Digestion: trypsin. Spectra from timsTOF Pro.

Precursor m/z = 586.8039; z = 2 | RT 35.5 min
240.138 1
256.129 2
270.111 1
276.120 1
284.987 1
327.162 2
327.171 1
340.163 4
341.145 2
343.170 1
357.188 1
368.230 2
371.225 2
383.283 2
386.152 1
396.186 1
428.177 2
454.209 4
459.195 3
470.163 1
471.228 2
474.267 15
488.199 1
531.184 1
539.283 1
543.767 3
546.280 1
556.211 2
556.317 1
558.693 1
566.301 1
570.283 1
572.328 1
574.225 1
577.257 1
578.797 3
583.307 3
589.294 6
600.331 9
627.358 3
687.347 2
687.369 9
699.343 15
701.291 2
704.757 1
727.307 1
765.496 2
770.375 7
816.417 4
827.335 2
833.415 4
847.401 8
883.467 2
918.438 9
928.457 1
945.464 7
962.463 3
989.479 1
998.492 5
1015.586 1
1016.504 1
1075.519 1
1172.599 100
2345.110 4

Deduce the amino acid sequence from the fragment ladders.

The neutral mass of the precursor (m/z 586.8039, 2+) is 1171.593 Da.

y series from the C-terminal end, starting value H2O + H+ (19.018):
y? 474.267: +455.249 = an unassigned stretch
y? 589.294: +115.027 = D
y? 816.417: +227.123 = tentatively A + R, or L/I + N, or Q + V, order unknown
y? 945.464: +129.047 = E
The whole peptide (MH+) lies 227.14 above the last y ion, matching tentatively A + R, or L/I + N, or Q + V, order unknown

Take a proton (1.007) as the start and read the b series from the N-terminus:
b? 357.188: +356.181 = an unassigned stretch
b? 471.228: +114.040 = N
b? 699.343: +228.115 = tentatively D + L/I, or E + V, order unknown
b? 770.375: +71.032 = A
b? 883.467: +113.092 = L/I
b? 998.492: +115.025 = D
From the last b ion up to MH+ less water: 156.10 = R

Joining the ladders at b 471.228 and y 589.294: 113.09 = L/I

Sequence with mass gaps: (227.14 Da)ENLDALDR. L = Leu or Ile.

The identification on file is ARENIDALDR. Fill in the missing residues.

- AR: calculated 227.138, observed 227.14
Peptide mass: 1171.595 Da (calculated).

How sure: 0.99
Peak assignments: 340.163 b_3-NH3; 357.188 b_3; 454.209 b_4-NH3; 471.228 b_4; 474.267 y_4; 566.301 b_5-H2O; 589.294 y_5; 699.343 b_6; 770.375 b_7; 816.417 y_7; 883.467 b_8; 945.464 y_8; 998.492 b_9; 1172.599 precursor
Likely interfering peptide: SPAAC[Carbamidomethyl]SPDQLK, 2+, precursor 587.28. Ions: 256.129 b_3; 574.225 b_6; 600.331 y_5; 687.369 y_6; 847.401 y_7; 918.438 y_8; 989.479 y_9